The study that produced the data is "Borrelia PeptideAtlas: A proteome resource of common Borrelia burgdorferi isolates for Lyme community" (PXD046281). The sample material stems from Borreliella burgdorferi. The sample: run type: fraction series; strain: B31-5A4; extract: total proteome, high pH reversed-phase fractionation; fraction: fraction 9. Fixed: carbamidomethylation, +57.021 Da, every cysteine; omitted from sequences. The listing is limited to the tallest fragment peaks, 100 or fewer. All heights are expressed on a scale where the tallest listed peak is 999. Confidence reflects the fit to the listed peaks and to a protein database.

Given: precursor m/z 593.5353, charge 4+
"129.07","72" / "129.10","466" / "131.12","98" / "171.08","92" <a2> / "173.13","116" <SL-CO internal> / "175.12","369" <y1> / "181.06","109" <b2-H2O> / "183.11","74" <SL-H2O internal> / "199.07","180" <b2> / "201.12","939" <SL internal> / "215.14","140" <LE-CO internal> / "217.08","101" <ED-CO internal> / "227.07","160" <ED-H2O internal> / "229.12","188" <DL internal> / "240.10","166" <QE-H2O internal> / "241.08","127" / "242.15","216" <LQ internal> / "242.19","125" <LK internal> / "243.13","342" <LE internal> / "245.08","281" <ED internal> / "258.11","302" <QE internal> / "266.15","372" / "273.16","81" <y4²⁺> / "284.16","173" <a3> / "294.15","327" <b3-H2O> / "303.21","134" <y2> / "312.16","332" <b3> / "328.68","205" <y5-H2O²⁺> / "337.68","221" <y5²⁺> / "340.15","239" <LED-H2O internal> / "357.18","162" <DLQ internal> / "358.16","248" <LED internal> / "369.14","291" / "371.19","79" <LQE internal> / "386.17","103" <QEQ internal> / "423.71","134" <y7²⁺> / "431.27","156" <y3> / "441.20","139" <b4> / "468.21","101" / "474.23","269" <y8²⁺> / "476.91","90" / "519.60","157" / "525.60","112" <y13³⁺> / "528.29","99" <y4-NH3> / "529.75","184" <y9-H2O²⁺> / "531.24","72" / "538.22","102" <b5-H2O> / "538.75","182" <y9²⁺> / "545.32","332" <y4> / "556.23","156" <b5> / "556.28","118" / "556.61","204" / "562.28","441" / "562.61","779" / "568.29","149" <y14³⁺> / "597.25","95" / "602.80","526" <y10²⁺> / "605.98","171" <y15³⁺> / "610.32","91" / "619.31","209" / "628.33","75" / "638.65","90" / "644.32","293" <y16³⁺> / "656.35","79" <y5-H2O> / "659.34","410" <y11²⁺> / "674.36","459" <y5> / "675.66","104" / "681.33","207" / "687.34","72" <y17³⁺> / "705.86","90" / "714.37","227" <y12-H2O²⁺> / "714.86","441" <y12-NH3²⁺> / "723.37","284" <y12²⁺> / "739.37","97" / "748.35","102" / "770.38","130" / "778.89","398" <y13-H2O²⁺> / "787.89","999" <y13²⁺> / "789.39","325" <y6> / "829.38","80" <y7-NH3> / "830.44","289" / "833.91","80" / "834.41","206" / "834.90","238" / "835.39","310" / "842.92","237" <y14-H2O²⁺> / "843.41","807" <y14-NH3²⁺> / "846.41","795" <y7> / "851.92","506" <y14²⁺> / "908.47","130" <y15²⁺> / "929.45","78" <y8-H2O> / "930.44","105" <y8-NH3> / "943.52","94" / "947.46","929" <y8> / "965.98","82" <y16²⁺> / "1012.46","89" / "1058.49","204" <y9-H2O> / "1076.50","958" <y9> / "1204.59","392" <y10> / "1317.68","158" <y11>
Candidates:
1. [Glu->pyro-Glu]-ESLEDLQEQLKETGDENQKR, probability 0.90
PTMs: cyclisation to pyroglutamate on the N-terminus; Chemical formula: C97H159N29O40; Theoretical neutral mass: 2370.1299 Da; Explained intensity: 75%; Backbone bonds with an ion: 18 of 19